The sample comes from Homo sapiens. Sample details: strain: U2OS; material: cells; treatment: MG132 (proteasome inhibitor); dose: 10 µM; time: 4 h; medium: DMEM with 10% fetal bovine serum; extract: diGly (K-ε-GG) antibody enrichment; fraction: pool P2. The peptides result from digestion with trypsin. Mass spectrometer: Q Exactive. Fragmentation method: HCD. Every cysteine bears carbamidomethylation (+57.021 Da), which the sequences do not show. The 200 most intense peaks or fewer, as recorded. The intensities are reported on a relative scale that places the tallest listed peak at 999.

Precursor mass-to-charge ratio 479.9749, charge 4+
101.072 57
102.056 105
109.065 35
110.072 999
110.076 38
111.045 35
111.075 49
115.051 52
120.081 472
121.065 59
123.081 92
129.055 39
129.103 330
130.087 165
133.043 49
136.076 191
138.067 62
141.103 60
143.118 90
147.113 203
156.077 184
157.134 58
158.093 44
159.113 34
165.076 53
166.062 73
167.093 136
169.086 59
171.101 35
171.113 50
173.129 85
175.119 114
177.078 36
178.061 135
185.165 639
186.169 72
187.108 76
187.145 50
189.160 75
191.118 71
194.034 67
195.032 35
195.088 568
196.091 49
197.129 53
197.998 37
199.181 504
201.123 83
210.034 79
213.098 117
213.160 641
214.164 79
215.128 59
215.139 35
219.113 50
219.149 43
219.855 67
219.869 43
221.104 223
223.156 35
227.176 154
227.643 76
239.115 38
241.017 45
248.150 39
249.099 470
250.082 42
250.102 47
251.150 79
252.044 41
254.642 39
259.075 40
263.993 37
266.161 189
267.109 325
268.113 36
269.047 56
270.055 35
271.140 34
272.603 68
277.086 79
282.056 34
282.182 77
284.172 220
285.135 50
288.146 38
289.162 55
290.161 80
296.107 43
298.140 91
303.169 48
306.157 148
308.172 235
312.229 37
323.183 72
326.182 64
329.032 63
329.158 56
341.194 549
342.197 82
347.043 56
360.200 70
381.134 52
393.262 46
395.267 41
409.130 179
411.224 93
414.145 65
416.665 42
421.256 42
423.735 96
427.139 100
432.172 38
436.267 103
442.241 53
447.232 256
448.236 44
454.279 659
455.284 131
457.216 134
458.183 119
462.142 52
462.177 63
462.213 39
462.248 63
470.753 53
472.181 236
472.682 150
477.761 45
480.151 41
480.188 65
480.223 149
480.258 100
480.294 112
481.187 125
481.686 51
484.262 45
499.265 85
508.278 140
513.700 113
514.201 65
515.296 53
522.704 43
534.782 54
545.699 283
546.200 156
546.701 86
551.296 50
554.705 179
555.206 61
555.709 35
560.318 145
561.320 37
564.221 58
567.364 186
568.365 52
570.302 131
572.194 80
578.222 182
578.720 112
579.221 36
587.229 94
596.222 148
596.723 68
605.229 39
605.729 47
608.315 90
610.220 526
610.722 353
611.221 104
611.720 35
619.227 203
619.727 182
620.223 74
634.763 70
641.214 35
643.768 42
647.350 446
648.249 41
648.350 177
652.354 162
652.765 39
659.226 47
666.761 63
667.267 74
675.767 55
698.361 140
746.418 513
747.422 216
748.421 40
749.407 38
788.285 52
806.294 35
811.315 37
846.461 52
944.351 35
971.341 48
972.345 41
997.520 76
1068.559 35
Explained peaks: 147.113 = y1; 284.172 = y2; 341.194 = y3; 171.101 = y3^2+; 454.279 = y4; 227.643 = y4^2+; 567.364 = y5; 267.109 = b2; 427.139 = b3; 554.705 = b8^2+; 619.227 = b9^2+; 675.767 = b10^2+; 129.103 = y1-18; 130.087 = y1-17; 266.161 = y2-18; 323.183 = y3-18; 436.267 = y4-18; 249.099 = b2-18; 409.130 = b3-18; 572.194 = b4-18; 659.226 = b5-18; 806.294 = b6-18; 472.181 = b7-18^2+; 545.699 = b8-18^2+; 610.220 = b9-18^2+; 666.761 = b10-18^2+; 102.056 = a1; 239.115 = a2; 308.172 = internal LGH; 414.145 = internal HM[Oxidation]E; 421.256 = internal LLGH; 432.172 = internal FHM[Oxidation]; 110.072 = imm. H; 120.081 = imm. F; 133.043 = imm. C(cam); 136.076 = imm. Y; 111.075 = imm. H M+1; 250.102 = b2-18 M+1; 268.113 = b2 M+1; 342.197 = y3 M+1; 455.284 = y4 M+1; 472.682 = b7-18^2+ M+1; 546.200 = b8-18^2+ M+1; 546.701 = b8-18^2+ M+2; 555.206 = b8^2+ M+1; 555.709 = b8^2+ M+2; 568.365 = y5 M+1; 610.722 = b9-18^2+ M+1; 611.221 = b9-18^2+ M+2; 611.720 = b9-18^2+ M+3; 619.727 = b9^2+ M+1; 667.267 = b10-18^2+ M+1
Best hit: EHCYSFHM[Oxidation]ELLLGHK (prob. 99%)
Modified residues: oxidation on M8; Chemical formula: C85H125N23O24S2; Calculated mass: 1915.8709 Da; Matched intensity: 41%; Backbone bonds with an ion: 9 of 14; Protein's organism: Homo sapiens; Observed mass: 1915.870 Da; Order taken from the database: E1-H2, Y4-M8